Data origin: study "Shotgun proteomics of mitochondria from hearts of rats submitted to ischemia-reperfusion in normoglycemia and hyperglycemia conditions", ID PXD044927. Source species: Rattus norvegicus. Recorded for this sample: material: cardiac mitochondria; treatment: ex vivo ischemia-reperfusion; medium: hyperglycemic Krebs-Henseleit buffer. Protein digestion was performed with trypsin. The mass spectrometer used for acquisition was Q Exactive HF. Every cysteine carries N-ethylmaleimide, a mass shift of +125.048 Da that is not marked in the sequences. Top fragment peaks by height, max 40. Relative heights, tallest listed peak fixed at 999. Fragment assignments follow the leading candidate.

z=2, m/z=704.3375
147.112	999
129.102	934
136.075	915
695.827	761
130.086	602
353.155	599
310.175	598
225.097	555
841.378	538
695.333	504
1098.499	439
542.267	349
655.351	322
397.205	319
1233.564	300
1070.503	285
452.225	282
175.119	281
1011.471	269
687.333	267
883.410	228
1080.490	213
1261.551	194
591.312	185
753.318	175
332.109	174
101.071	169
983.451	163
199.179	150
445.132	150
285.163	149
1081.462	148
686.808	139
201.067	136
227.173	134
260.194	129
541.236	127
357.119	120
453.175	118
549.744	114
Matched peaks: 147.112 -> y1, 310.175 -> y2, 397.205 -> y3, 753.318 -> y5, 285.163 -> b2, 542.267 -> b4, 655.351 -> b5, 883.410 -> b6, 1011.471 -> b7, 1098.499 -> b8, 549.744 -> b8 2+, 1261.551 -> b9, 129.102 -> y1-H2O, 130.086 -> y1-NH3, 1080.490 -> b8-H2O, 1081.462 -> b8-NH3, 541.236 -> b8-NH3 2+, 101.071 -> a1, 1070.503 -> a8, 1233.564 -> a9, 695.333 -> parent-H2O 2+, 695.827 -> parent-NH3 2+, 357.119 -> int CQ, 136.075 -> immonium Y
Likeliest peptide: QRQEICQSYK [near certain, 99%]
Chemical formula: C59H94N18O20S; Intensity explained: 70%; Bond coverage: 7 of 9; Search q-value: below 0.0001